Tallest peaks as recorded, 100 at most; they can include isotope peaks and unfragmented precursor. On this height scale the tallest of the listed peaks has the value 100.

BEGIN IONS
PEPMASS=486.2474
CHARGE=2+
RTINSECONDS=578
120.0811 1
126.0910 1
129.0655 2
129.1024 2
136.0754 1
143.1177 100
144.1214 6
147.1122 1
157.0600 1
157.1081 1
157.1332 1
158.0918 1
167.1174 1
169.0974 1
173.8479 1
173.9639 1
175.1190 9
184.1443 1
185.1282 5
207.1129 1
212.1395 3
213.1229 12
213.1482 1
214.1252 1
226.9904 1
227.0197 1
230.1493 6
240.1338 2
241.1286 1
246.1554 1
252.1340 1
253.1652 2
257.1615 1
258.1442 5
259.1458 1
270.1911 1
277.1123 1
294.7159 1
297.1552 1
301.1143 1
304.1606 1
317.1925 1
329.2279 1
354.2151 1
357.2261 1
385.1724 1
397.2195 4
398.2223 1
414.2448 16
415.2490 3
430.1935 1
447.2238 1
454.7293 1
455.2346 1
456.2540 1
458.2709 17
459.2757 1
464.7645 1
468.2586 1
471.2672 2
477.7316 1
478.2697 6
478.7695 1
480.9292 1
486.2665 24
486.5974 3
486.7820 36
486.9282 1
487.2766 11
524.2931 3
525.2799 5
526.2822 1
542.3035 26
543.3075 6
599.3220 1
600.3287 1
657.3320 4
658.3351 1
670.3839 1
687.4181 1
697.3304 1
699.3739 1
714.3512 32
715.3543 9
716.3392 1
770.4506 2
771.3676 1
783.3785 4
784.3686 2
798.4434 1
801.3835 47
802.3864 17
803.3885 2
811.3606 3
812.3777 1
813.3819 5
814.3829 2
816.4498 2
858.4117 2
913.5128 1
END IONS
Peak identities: 175.1190 -> y1+ +R, 246.1554 -> y2+ +A, 317.1925 -> y3+ +A, 414.2448 -> y4+ +P, 542.3035 -> y5+ +Q, 657.3320 -> y6+ +D, 714.3512 -> y7+ +G, 801.3835 -> y8+ +S, 258.1442 -> b2+ +[+57.0215]-LS, 430.1935 -> b4+ +GD, 157.1081 -> y1-H2O+, 158.0918 -> y1-NH3+, 397.2195 -> y4-NH3+, 525.2799 -> y5-NH3+, 697.3304 -> y7-NH3+, 783.3785 -> y8-H2O+, 240.1338 -> b2-H2O+, 297.1552 -> b3-H2O+, 143.1177 -> a1+, 230.1493 -> a2+, 477.7316 -> parent-NH3++, 169.0974 -> internal PA, 301.1143 -> internal GDQ, 144.1214 -> a1+ isotope, 259.1458 -> b2+ isotope, 398.2223 -> y4-NH3+ isotope, 415.2490 -> y4+ isotope, 526.2822 -> y5-NH3+ isotope, 543.3075 -> y5+ isotope, 658.3351 -> y6+ isotope, 715.3543 -> y7+ isotope, 802.3864 -> y8+ isotope, 803.3885 -> y8+ 2nd isotope
Best candidate: [+57.0215]-LSGDQPAAR, probability 75% or something else, probability 25%
Neutral mass: 970.480 Da

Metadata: Biological source: Homo sapiens. Experimental condition: treatment: bait: KAT6A-P300 fusion. Digest: trypsin. The mass spectrometer used was Orbitrap Exploris 480, with HCD as the fragmentation method.